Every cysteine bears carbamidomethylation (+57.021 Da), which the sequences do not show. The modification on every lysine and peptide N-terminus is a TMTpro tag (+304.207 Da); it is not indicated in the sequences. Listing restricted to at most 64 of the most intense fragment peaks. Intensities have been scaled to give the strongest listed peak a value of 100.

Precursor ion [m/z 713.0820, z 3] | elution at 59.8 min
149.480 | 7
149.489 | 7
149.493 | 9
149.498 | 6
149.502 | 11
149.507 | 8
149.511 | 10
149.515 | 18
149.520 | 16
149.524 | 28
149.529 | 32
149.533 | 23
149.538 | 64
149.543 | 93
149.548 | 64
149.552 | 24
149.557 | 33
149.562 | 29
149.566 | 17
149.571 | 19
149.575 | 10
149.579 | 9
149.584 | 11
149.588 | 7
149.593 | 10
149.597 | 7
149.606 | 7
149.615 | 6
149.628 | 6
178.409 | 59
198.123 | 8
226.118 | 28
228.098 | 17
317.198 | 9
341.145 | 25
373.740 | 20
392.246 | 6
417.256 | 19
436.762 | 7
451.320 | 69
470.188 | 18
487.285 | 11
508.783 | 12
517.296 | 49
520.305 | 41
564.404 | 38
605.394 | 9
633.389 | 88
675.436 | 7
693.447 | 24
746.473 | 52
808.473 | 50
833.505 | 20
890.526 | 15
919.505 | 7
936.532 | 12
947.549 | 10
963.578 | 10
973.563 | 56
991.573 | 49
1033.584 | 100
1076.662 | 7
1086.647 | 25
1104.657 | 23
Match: SQILSGTLPQDELK
Confidence: 0.99
Theoretical neutral mass: 2136.2287 Da
Precursor error: -2.1 ppm
Explained intensity: 53%
Measured neutral mass: 2136.224 Da
Interpreted peaks:
ion	m/z
internal PQ-CO	198.123
internal PQ	226.118
internal PQD	341.145
b(1)	392.246
y(1)	451.320
internal PQDE	470.188
y(6)-NH3^2	508.783
y(6)^2	517.296
b(2)	520.305
y(2)	564.404
a(3)	605.394
b(3)	633.389
y(3)-H2O	675.436
y(3)	693.447
b(4)	746.473
y(4)	808.473
b(5)	833.505
b(6)	890.526
y(5)-NH3	919.505
y(5)	936.532
a(7)	963.578
b(7)-H2O	973.563
b(7)	991.573
y(6)	1033.584
a(8)	1076.662
b(8)-H2O	1086.647
b(8)	1104.657

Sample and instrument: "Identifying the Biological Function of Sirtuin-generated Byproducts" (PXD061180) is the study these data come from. The material is from Homo sapiens. Sample conditions: strain: HCT116; material: cell lysate; extract: soluble fraction after 48-58 °C heat gradient; multiplexed treatments: water control, O-acetyl-ADP-ribose, ADP-ribose, nicotinamide, NAD, AMP (1 mM each). Enzyme: trypsin. Spectra from Orbitrap Fusion Lumos, fragmentation method HCD.